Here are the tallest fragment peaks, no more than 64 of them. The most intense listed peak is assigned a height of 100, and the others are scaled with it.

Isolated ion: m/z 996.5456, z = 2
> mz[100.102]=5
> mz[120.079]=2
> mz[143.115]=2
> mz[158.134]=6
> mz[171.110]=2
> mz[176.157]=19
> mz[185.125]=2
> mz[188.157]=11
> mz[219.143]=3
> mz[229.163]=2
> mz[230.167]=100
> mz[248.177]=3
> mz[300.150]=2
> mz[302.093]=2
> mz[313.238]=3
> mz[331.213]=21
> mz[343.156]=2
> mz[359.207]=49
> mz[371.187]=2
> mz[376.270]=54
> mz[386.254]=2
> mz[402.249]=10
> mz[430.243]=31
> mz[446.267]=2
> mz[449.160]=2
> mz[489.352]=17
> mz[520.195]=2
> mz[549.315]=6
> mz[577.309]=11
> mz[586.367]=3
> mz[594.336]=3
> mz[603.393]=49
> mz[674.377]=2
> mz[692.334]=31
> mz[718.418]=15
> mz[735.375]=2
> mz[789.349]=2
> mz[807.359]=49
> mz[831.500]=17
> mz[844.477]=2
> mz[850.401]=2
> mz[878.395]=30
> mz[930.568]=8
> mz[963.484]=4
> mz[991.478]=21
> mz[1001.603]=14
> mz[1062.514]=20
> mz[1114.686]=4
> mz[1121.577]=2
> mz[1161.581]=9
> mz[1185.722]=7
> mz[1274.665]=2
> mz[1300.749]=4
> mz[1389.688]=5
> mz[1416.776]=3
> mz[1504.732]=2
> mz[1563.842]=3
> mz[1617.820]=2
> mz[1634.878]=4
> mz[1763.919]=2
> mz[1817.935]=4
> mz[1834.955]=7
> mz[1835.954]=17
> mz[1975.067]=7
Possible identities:
  [TMT6plex]-EAFDDAIAVLDNLK[TMT6plex]: 90%
Precursor mass error: -10.8 ppm
Intensity explained: 84%
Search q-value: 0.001
Stretches of unproven order: none
Matched peaks: 376.270 -> y1 +K[TMT6plex], 489.352 -> y2 +L, 603.393 -> y3 +N, 718.418 -> y4 +D, 831.500 -> y5 +L, 930.568 -> y6 +V, 1001.603 -> y7 +A, 1114.686 -> y8 +I, 1185.722 -> y9 +A, 1300.749 -> y10 +D, 359.207 -> b1 +[TMT6plex]-E, 430.243 -> b2 +A, 577.309 -> b3 +F, 692.334 -> b4 +D, 807.359 -> b5 +D, 878.395 -> b6 +A, 991.478 -> b7 +I, 1062.514 -> b8 +A, 1161.581 -> b9 +V, 1274.665 -> b10 +L, 1389.688 -> b11 +D, 586.367 -> y3-NH3, 789.349 -> b5-H2O, 331.213 -> a1, 402.249 -> a2, 549.315 -> a3, 850.401 -> a6, 963.484 -> a7, 143.115 -> internal AV-CO, 171.110 -> internal AV, 185.125 -> internal AI, 300.150 -> internal DAI, 302.093 -> internal DDA, 343.156 -> internal LDN, 371.187 -> internal DAIA, 449.160 -> internal AFDD, 120.079 -> immonium F, 230.167 -> tag ion

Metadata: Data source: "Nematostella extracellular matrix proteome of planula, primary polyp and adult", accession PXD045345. This one is from Nematostella vectensis. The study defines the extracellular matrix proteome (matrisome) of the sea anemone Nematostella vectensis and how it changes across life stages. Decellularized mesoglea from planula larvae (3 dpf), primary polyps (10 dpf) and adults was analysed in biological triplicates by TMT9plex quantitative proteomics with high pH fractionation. Experimental condition: material: decellularized mesoglea (extracellular matrix). Enzyme: trypsin. Run on Q Exactive.